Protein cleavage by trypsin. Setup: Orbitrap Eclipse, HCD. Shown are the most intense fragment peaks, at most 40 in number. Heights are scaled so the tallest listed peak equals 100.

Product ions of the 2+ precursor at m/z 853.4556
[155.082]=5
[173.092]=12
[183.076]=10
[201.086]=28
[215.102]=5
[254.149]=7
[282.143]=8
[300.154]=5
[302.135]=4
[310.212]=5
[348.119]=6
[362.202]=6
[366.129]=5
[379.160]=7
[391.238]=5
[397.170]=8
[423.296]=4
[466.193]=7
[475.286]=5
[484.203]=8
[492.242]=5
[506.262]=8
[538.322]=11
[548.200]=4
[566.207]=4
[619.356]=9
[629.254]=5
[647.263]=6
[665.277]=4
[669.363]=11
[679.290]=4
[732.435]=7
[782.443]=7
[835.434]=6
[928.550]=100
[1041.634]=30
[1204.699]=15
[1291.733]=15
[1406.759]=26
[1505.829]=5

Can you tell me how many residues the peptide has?
Length: 15 residues.

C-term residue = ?
Lysine (K).

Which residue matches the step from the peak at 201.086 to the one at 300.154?
Gap 99.068: valine (V), residue mass 99.068.

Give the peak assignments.
928.550 y8; 1041.634 y9; 201.086 b2; 1406.759 y12; 1204.699 y10; 1291.733 y11; 173.092 a2; 669.363 int. PVILDM; 538.322 int. PVILD; 183.076 b2-H2O; 506.262 y4; 397.170 b4-H2O; 282.143 b3-H2O; 484.203 b5-H2O; 732.435 y6; 348.119 int. DSY-H2O; 647.263 b6-H2O; 1505.829 y13; 310.212 int. LPV; 300.154 b3; 215.102 int. VD; 366.129 int. DSY; 391.238 y3; 665.277 b6; 423.296 int. LPVI; 302.135 int. VDS

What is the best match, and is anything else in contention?
EAVDSYLPVILDMIK (0.99)

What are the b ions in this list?
b2, b3 and b6.